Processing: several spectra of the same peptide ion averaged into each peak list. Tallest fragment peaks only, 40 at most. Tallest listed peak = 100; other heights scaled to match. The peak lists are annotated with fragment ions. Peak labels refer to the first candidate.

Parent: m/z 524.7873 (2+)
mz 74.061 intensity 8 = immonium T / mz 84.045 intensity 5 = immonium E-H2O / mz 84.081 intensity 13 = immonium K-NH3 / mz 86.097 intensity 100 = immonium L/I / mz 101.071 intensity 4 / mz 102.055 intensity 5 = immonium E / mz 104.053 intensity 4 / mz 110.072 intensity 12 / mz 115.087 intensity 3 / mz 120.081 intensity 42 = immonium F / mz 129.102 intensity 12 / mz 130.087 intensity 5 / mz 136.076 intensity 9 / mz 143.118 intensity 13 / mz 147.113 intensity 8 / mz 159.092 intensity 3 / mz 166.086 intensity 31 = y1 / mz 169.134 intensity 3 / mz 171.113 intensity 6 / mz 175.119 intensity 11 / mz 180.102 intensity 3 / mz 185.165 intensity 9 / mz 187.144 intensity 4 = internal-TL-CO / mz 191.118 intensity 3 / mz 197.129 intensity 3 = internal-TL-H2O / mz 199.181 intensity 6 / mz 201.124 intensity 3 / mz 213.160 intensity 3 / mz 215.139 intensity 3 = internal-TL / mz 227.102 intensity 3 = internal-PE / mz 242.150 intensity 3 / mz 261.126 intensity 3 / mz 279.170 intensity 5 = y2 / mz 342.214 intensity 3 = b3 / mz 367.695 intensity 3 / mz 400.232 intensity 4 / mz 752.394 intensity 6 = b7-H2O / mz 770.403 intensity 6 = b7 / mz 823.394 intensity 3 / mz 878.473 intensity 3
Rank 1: KVNPETTLF (confidence 0.90)
Mods: none | Calculated mass: 1047.5601 Da | Backbone bonds with an ion: 3 of 8

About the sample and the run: The sample derives from Escherichia coli. Fragmentation was done with HCD.